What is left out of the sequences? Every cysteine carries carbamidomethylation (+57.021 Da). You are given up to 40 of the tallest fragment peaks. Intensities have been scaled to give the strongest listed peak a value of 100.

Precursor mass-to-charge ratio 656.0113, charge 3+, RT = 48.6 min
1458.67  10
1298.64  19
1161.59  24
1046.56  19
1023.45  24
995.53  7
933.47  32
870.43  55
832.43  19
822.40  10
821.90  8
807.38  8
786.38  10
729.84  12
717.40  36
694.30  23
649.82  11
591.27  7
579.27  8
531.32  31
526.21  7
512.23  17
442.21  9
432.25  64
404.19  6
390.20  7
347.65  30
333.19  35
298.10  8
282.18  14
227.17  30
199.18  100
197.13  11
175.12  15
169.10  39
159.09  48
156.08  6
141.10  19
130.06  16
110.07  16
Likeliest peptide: ILPALCHDITDWVVGTR
Est. probability: 99%
Monoisotopic mass: 1965.0142 Da; Precursor mass error: -1.1 ppm; Backbone bonds with an ion: 14 of 16; Neutral mass: 1965.012 Da; Stretches of unproven order: G15-T16
Explained peaks: immonium H (110.07), internal PA-CO (141.10), immonium W (159.09), internal PA (169.10), y1 (175.12), a2 (199.18), b2 (227.17), internal LPA (282.18), internal CH (298.10), y3 (333.19), y4 (432.25), internal PALC (442.21), internal LCHD (526.21), y5 (531.32), internal PALCH (579.27), y11++ (649.82), internal PALCHD (694.30), y6 (717.40), y12++ (729.84), y13++ (786.38), y14++ (821.90), y14++ iso1 (822.40), y7 (832.43), y15++ (870.43), y8 (933.47), y9 (1046.56), y10 (1161.59), y11 (1298.64), y12 (1458.67)

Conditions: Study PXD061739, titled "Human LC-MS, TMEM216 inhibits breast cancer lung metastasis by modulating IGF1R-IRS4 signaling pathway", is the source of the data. Sampled organism(s): Homo sapiens. Sample details: strain: 293FT; material: cells; genotype: Flag-TMEM216 expression; treatment: Flag pull-down, bait TMEM216; extract: anti-Flag affinity eluate, SDS-PAGE gel band. The sample was digested using trypsin. Spectra from Q Exactive, fragmentation method HCD.